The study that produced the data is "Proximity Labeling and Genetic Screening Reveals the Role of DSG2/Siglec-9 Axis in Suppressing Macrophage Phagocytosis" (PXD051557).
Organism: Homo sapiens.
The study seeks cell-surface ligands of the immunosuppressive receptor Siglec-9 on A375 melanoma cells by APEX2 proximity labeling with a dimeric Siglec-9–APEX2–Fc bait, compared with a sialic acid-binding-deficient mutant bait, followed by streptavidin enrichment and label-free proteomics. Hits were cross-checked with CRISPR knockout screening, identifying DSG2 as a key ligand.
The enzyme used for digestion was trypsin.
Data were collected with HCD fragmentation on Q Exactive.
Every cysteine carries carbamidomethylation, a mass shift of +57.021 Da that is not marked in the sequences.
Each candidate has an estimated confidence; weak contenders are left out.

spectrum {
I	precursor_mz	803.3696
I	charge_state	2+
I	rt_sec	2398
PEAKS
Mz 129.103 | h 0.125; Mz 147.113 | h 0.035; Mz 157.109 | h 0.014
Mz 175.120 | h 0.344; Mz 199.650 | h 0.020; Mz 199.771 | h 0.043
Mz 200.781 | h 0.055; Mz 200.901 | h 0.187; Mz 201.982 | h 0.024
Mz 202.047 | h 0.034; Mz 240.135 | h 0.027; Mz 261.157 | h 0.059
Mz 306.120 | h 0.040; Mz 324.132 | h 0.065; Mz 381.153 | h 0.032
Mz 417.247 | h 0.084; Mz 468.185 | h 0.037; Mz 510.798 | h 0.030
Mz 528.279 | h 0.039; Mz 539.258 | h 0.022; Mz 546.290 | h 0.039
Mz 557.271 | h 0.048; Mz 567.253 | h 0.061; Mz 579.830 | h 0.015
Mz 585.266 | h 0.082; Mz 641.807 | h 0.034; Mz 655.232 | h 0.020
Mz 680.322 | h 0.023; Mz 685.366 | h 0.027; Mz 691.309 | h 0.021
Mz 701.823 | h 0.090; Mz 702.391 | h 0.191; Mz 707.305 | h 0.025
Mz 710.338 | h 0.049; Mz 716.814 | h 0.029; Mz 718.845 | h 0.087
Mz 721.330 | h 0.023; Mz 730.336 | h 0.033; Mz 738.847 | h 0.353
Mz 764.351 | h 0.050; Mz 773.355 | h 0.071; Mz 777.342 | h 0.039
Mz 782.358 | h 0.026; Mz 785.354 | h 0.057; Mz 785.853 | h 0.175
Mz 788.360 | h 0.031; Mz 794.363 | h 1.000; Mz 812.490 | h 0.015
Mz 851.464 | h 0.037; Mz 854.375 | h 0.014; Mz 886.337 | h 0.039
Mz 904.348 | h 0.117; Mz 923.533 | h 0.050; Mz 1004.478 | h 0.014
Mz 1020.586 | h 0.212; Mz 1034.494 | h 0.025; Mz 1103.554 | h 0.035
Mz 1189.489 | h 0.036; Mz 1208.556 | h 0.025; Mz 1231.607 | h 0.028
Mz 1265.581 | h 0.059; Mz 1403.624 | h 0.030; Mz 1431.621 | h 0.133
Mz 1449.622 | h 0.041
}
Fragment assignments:
m/z 157.11: y1-H2O
m/z 175.12: y1
m/z 306.12: b3-H2O
m/z 324.13: b3
m/z 381.15: b4
m/z 417.25: y3
m/z 468.19: b5
m/z 528.28: y4-H2O
m/z 546.29: y4
m/z 641.81: y11(2+)
m/z 685.37: y5-NH3
m/z 701.82: y12-NH3(2+)
m/z 702.39: y5
m/z 707.31: b13-H2O(2+)
m/z 710.34: y12(2+)
m/z 730.34: y13-NH3(2+)
m/z 738.85: y13(2+)
m/z 794.36: parent-H2O(2+)
m/z 886.34: b9-H2O
m/z 904.35: b9
m/z 1034.49: y8-NH3
m/z 1189.49: b11
m/z 1208.56: y10-NH3
m/z 1265.58: y11-NH3
m/z 1403.62: a13
m/z 1431.62: b13
Peptide call: EGHGSSSFDRELER
Est. probability: 99%
Could also be: -
Monoisotopic mass: 1604.7179 Da; Explained intensity: 60%; Cleavages seen: 9 of 13; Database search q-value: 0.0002; Protein: Pre-mRNA-splicing factor 38B (PRPF38B, Q5VTL8); Position in protein: 284-297; Precursor neutral mass: 1604.725 Da; Residues the ladder does not order: S6-D9, L12-E13